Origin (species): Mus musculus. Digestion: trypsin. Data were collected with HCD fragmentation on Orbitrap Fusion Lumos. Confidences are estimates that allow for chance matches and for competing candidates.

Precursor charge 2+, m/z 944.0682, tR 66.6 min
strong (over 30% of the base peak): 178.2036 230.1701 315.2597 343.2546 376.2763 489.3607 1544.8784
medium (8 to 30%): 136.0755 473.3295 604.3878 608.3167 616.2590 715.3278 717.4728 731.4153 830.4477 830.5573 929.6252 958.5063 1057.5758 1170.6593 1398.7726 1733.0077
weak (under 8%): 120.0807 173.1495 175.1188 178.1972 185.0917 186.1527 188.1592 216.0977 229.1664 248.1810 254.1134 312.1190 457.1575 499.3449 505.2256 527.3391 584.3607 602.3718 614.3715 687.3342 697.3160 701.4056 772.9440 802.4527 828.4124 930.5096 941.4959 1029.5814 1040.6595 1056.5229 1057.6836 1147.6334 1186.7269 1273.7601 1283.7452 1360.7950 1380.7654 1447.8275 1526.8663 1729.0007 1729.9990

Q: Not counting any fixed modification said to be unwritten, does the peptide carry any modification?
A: Yes, the peptide has a TMT 6/10/11-plex tag on the N-terminus and a TMT 6/10/11-plex tag on K13.

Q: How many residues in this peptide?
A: 13 residues long.

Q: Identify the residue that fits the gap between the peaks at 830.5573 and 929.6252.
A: The residue mass of valine (V) is 99.0684, which matches the gap of 99.0679.

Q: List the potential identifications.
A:
* (tmt)-LPSSSEQVILDLK(tmt) [very strong, 99%]

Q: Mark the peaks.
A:
376.2763: y1
489.3607: y2
604.3878: y3
717.4728: y4
830.5573: y5
929.6252: y6
1057.6836: y7
1186.7269: y8
1273.7601: y9
1360.7950: y10
1447.8275: y11
1544.8784: y12
772.9440: y12(2+)
343.2546: b1
527.3391: b3
614.3715: b4
701.4056: b5
830.4477: b6
958.5063: b7
1057.5758: b8
1170.6593: b9
1283.7452: b10
1398.7726: b11
1040.6595: y7-NH3
1526.8663: y12-H2O
1380.7654: b11-H2O
315.2597: a1
499.3449: a3
802.4527: a6
930.5096: a7
1029.5814: a8
185.0917: int. PS
616.2590: int. PSSSEQ
230.1701: tag ion

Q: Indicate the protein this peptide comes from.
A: Protein MTSS 1 (Mtss1, Q8R1S4), residues 240 to 252.

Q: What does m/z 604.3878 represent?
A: The peak at m/z 604.3878 is the ion y3, which here means the last 3 residues (DLK), charge 1+.

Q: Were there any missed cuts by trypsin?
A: There are none.

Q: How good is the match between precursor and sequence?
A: Referenced to the computed m/z of 944.0638, the error is +4.7 ppm.